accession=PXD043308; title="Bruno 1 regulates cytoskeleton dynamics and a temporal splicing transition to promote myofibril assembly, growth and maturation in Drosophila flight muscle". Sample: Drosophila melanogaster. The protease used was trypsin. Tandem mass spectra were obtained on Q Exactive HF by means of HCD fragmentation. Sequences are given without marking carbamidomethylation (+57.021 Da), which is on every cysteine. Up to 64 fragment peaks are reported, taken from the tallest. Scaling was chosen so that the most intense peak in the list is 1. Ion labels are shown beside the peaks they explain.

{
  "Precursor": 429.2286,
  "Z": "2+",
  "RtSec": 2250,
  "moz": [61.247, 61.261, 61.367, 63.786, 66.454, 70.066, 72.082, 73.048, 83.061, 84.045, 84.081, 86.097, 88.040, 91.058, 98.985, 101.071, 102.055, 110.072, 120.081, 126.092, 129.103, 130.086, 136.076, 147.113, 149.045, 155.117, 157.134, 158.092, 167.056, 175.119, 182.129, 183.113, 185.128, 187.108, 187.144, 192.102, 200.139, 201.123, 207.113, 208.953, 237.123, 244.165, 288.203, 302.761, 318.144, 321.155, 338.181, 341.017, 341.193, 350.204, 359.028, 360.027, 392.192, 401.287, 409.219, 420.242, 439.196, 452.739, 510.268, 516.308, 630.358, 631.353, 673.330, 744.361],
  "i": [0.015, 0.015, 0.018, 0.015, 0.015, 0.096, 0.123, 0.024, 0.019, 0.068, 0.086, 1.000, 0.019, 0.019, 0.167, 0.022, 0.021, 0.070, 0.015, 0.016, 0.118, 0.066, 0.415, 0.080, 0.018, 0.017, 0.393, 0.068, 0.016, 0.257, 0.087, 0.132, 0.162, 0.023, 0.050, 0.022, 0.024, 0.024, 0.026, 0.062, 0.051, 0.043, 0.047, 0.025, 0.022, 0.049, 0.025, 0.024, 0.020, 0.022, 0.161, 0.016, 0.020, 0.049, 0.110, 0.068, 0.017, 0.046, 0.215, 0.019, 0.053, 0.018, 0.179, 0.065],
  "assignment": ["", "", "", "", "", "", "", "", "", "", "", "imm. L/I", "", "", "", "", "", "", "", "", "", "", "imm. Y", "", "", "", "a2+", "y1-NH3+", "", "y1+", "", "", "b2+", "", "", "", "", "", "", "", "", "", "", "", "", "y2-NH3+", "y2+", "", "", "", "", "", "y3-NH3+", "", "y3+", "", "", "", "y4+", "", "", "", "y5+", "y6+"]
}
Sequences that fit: {"LAYTAYR": 0.99}
Chemical formula: C40H60N10O11
Theoretical neutral mass: 856.4443 Da
Mass error: -1.9 ppm
Share of listed intensity explained: 56%
Bond coverage: 6 of 6
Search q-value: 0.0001
Order not fixed by the main ion series: none